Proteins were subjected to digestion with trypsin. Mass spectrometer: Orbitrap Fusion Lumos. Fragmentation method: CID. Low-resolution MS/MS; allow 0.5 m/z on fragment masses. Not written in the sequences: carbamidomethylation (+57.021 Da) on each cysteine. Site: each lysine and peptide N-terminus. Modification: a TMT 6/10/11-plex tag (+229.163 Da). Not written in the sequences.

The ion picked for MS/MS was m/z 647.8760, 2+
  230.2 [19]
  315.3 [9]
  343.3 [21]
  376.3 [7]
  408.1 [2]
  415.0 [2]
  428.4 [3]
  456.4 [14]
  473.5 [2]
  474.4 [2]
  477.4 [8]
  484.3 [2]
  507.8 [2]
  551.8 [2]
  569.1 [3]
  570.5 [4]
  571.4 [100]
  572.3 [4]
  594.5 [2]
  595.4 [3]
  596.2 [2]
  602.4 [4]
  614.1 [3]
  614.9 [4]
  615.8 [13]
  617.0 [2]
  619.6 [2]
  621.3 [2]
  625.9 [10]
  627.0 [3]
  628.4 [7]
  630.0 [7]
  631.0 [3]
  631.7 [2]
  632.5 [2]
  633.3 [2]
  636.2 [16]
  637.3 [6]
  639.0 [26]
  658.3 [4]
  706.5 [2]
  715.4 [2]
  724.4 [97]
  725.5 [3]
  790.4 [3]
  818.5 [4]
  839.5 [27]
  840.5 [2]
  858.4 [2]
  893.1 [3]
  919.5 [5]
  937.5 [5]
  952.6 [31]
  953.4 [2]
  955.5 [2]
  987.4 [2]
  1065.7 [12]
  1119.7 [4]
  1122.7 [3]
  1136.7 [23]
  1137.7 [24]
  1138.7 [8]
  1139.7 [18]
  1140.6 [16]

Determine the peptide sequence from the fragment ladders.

Precursor record: m/z 647.8760 | charge 2+ | neutral mass 1293.737 Da.

We read the y series from the C-terminus, starting from water plus a proton (19.018):
y1 376.3: +357.3 = K(+229.16)
y2 477.4: +101.1 = T
y4 724.4: +247.0 = a mass that would fit C(+57.02) + S
y5 839.5: +115.1 = D
y6 952.6: +113.1 = L/I
From the final y ion to the full peptide (MH+): 342.1 = L/I with the terminal +229.16

Series: b; read from: N-terminus; start: a proton (1.007):
b1 343.3: +342.3 = L/I with the terminal +229.16
b2 456.4: +113.1 = L/I
b3 571.4: +115.0 = D
b5 818.5: +247.1 = a mass that would fit C(+57.02) + S
b6 919.5: +101.0 = T
From: last b ion; to: whole peptide (MH+ - H2O); difference: 357.2 = K(+229.16)

That gives LLD[247.1]TK; these steps do not settle the rest. Leu and Ile weigh the same, so both are written L.

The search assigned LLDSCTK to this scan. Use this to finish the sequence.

SC[+57.0215] accounts for the 247.1 gap (calc. 247.063).
Whole peptide: calculated 1293.737 Da, measured 1293.737.

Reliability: 0.99
Interpreted peaks:
| m/z | ion |
|---|---|
| 315.3 | a1 |
| 343.3 | b1 |
| 376.3 | y1 |
| 428.4 | a2 |
| 456.4 | b2 |
| 477.4 | y2 |
| 571.4 | b3 |
| 572.3 | b3 M+1 |
| 639.0 | p-H2O^2+ |
| 706.5 | y4-H2O |
| 724.4 | y4 |
| 725.5 | y4 M+1 |
| 790.4 | a5 |
| 818.5 | b5 |
| 839.5 | y5 |
| 840.5 | y5 M+1 |
| 919.5 | b6 |
| 952.6 | y6 |
| 953.4 | y6 M+1 |